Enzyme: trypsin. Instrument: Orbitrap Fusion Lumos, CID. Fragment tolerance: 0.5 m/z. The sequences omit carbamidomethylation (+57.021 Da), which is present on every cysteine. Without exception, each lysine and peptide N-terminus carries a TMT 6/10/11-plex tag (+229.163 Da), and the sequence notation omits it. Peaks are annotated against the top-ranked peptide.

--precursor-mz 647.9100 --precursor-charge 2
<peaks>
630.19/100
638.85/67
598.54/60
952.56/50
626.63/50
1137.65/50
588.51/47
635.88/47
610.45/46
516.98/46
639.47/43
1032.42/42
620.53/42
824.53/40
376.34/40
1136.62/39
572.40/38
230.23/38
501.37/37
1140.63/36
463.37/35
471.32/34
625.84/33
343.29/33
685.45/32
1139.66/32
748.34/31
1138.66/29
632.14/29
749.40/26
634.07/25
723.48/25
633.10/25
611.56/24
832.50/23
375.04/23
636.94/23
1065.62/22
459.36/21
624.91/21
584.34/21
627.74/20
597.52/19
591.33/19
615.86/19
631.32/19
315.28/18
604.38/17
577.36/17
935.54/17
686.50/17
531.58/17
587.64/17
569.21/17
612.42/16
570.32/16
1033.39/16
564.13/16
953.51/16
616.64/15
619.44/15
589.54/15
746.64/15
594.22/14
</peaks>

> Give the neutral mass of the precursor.
M = (m/z − 1.00728) × 2 = 1293.805 Da.

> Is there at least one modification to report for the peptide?
No, none.

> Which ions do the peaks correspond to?
ion	m/z
y1	376.34
y2	463.37
y3	610.45
y4	723.48
y5	824.53
y6	952.56
b1	343.29
b2	471.32
b3	572.40
b4	685.45
b5	832.50
y6-NH3	935.54
a1	315.28
precursor-H2O++	638.85
y3 isotope	611.56
b4 isotope	686.50
y6 isotope	953.51

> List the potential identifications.
LQTLFSK (98%)

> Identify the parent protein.
GPI ethanolamine phosphate transferase 3, catalytic subunit (Pigo, Q9JJI6), residues 397 to 403.

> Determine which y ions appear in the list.
y1, y2, y3, y4, y5 and y6.

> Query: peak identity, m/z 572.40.
The signal at m/z 572.40 corresponds to b3, namely the first 3 residues (LQT), charge 1+.